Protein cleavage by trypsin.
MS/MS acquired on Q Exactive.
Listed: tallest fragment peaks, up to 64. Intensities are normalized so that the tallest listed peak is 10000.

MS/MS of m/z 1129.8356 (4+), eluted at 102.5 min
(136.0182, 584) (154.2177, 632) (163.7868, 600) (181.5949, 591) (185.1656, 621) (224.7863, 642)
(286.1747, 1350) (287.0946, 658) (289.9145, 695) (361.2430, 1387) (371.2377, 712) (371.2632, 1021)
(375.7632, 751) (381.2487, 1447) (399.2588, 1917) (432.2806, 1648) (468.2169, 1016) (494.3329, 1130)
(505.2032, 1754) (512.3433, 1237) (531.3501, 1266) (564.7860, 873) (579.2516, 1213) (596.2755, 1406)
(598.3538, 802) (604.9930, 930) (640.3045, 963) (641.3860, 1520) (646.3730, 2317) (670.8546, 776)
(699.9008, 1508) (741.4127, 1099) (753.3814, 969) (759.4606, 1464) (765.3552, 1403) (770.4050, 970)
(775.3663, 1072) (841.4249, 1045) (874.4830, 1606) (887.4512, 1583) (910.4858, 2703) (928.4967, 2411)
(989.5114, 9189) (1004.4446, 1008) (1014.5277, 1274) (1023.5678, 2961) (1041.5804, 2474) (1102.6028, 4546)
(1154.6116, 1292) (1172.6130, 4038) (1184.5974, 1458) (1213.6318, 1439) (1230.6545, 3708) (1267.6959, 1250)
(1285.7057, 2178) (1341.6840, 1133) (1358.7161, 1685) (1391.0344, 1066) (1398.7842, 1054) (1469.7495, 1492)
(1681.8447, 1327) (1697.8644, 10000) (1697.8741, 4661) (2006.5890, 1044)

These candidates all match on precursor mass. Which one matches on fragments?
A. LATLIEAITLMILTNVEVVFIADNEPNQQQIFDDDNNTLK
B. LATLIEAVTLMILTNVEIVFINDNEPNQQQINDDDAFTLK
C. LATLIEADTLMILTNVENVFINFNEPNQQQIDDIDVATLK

LATLIEADTLMILTNVENVFINFNEPNQQQIDDIDVATLK, choice C. b and y ions matched in the spectrum: 5 for A, 6 for B and 20 for C.

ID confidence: 0.99
Interpreted peaks:
y3+: 361.2430
y4+: 432.2806
y5+: 531.3501
y6+: 646.3730
y7+: 759.4606
y8+: 874.4830
y9+: 989.5114
y10+: 1102.6028
y11+: 1230.6545
y12+: 1358.7161
y15+: 1697.8741
b3+: 286.1747
b4+: 399.2588
b5+: 512.3433
b6+: 641.3860
b9+: 928.4967
b10+: 1041.5804
b11+: 1172.6130
b12+: 1285.7057
b13+: 1398.7842
y11-NH3+: 1213.6318
y12-NH3+: 1341.6840
y12-H2O++: 670.8546
y13-NH3+: 1469.7495
b4-H2O+: 381.2487
b5-H2O+: 494.3329
b9-H2O+: 910.4858
b10-H2O+: 1023.5678
b11-H2O+: 1154.6116
b12-H2O+: 1267.6959
a4+: 371.2632
internal PNQQ: 468.2169
internal NFNE: 505.2032
internal PNQQQ: 596.2755